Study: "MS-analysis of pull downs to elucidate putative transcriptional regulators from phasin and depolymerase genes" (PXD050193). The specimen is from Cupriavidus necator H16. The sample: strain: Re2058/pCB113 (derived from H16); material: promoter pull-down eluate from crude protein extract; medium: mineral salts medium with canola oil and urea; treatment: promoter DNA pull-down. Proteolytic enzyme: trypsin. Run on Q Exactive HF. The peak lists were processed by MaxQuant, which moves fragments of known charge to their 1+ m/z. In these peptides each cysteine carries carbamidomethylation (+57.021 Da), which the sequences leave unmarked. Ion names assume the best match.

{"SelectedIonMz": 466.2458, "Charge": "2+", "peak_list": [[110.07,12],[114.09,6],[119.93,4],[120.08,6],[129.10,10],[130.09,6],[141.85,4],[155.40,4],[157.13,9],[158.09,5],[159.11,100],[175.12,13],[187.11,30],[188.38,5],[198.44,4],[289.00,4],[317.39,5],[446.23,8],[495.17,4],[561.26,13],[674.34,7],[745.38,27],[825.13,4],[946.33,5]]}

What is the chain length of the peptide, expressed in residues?
Peptide length = 9 residues.

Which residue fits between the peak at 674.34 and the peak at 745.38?
The distance between the peaks is 71.04, which fits the residue mass of alanine (A), 71.04.

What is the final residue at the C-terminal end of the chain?
Arginine, written R.

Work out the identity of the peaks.
175.12 y1 | 446.23 y4 | 561.26 y5 | 674.34 y6 | 745.38 y7 | 187.11 b2 | 158.09 y1-17 | 159.11 a2

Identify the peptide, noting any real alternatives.
  SVALDEAAR, 99%

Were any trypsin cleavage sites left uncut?
Zero missed sites.

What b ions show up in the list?
b2.

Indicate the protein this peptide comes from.
Sugar ABC transporter (H16_B2201, Q0JZ41), residues 188 to 196.